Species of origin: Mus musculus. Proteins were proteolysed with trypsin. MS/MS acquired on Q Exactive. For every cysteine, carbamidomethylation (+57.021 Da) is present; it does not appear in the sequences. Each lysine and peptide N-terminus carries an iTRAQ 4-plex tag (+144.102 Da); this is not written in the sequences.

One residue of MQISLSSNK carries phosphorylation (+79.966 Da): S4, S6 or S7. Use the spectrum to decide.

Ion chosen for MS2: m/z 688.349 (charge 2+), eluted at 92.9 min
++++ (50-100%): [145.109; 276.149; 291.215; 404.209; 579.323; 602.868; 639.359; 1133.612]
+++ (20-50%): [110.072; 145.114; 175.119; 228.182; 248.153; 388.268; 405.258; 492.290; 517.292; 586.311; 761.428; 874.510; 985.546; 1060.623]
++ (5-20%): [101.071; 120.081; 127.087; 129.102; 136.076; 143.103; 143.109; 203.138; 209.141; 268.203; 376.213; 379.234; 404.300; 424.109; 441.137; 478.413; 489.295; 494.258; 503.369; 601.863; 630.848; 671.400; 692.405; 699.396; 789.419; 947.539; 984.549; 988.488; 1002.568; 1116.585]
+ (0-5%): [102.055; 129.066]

The assignment to S4 agrees with y4 at 579.323 and y5 at 692.405, while the assignment to S6 does not. The ion evidence from y3 at 492.290, y4 at 579.323 and y5 at 692.405 matches a modified S4 and not a modification on S7. The location is S4: MQIS[+79.9663]LSSNK.

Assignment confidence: 0.99
Fragment matches:
291.22 → y1
405.26 → y2
492.29 → y3
579.32 → y4
692.41 → y5
276.15 → b1
404.21 → b2
517.29 → b3
761.43 → y6-H3PO4
874.51 → y7-H3PO4
1002.57 → y8-H3PO4
586.31 → b4-H3PO4
699.40 → b5-H3PO4
248.15 → a1
376.21 → a2
489.30 → a3
639.36 → precursor-H3PO4 2+
101.07 → Imm-Q
145.11 → cleaved tag